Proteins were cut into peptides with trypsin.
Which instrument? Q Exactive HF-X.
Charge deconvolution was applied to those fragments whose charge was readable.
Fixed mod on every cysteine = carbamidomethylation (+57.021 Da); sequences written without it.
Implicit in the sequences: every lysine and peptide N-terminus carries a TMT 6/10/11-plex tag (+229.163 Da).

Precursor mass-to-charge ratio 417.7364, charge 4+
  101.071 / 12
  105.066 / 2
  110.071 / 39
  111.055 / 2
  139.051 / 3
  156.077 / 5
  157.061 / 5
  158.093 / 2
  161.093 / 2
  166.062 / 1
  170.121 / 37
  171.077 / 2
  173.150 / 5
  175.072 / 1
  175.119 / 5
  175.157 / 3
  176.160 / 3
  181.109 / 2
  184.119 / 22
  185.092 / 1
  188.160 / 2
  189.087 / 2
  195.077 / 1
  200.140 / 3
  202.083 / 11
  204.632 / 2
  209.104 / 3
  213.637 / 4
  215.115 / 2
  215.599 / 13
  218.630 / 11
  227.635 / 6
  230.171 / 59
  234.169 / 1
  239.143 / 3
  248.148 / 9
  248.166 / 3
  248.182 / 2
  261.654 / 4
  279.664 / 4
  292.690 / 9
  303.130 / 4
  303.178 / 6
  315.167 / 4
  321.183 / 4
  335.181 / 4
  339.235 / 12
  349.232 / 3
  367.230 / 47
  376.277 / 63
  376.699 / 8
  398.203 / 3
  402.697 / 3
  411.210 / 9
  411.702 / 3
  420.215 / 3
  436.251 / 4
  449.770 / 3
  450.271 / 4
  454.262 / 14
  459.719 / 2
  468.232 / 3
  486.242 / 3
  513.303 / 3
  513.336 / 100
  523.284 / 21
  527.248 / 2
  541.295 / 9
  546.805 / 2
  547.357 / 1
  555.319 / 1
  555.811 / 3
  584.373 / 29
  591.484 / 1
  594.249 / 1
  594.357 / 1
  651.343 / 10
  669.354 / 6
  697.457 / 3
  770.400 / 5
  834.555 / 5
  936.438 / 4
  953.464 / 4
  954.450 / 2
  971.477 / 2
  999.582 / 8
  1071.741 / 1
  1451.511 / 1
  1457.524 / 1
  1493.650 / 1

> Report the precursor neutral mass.
The neutral mass is 1666.916 Da, from (m/z − 1.00728) × 4.

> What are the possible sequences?
* HSSQTSNLAHK (near certain, 99%)

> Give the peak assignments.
{"101.071": "Q immonium", "110.071": "H immonium", "157.061": "internal SS-H2O", "161.093": "internal TS-CO", "171.077": "internal TS-H2O", "175.072": "internal SS", "181.109": "internal AH-CO", "184.119": "b(1)(2+)", "189.087": "internal TS", "202.083": "internal SN", "209.104": "internal AH", "218.630": "b(2)-H2O(2+)", "227.635": "b(2)(2+)", "230.171": "intact tag", "292.690": "y(3)(2+)", "303.130": "internal SSQ", "315.167": "internal SNL", "335.181": "b(4)(2+)", "339.235": "a(1)", "349.232": "y(4)(2+)", "367.230": "b(1)", "376.277": "y(1)", "376.699": "b(5)-H2O(2+)", "420.215": "b(6)-H2O(2+)", "436.251": "b(2)-H2O", "449.770": "y(6)(2+)", "454.262": "b(2)", "486.242": "b(7)(2+)", "513.303": "a(3)", "513.336": "y(2)", "523.284": "b(3)-H2O", "541.295": "b(3)", "555.319": "y(8)-H2O(2+)", "555.811": "y(8)-NH3(2+)", "584.373": "y(3)", "669.354": "b(4)", "697.457": "y(4)", "770.400": "b(5)", "953.464": "b(7)-H2O", "954.450": "b(7)-NH3", "971.477": "b(7)", "999.582": "y(7)"}

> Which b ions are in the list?
b1, b2, b3, b4, b5 and b7.